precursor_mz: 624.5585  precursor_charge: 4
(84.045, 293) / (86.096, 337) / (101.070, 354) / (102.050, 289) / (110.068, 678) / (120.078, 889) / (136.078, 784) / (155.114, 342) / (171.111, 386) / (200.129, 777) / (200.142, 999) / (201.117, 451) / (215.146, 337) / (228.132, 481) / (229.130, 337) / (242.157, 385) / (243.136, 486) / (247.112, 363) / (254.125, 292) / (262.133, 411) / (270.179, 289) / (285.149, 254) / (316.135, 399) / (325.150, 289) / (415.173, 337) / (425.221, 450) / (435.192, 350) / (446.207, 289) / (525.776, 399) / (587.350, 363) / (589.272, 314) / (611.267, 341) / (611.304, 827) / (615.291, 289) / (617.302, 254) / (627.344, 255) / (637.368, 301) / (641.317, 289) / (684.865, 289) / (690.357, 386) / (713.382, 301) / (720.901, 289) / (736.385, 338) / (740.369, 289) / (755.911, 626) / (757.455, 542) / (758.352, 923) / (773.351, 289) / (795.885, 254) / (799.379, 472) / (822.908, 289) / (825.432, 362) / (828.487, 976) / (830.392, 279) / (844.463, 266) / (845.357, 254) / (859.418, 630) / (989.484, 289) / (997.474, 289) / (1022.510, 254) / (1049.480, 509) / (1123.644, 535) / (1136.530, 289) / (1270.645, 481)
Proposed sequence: AVVPGPAEHPLQYNYTFWYSR
Confidence in the match: 90%
Elemental formula: C119H163N29O31; Monoisotopic mass: 2494.2070 Da; Mass error: -0.8 ppm; Explained intensity: 24%; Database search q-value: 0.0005; Protein match: Eukaryotic translation initiation factor 4E type 2 (EIF4E2, O60573); Organism: Homo sapiens; Observed mass: 2494.205 Da; Order not shown by the fragments: A1-V2, P4-Y13, N14-Y15, Y19-R21
Annotation:
| m/z | ion |
|---|---|
| 758.352 | y(5) |
| 120.078 | F immonium |
| 611.304 | y(4) |
| 136.078 | Y immonium |
| 859.418 | y(6) |
| 425.221 | y(3) |
| 171.111 | b(2) |
| 86.096 | L/I immonium |
| 84.045 | E-18 immonium |
| 740.369 | y(5)-18 |
| 1136.530 | y(8) |
| 270.179 | b(3) |

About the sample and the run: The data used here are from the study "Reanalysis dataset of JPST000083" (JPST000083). Sample origin: Homo sapiens. Conditions of this sample: strain: 414C2 induced pluripotent stem cell line; material: cells. Cleaved with trypsin. Acquired on TripleTOF 5600.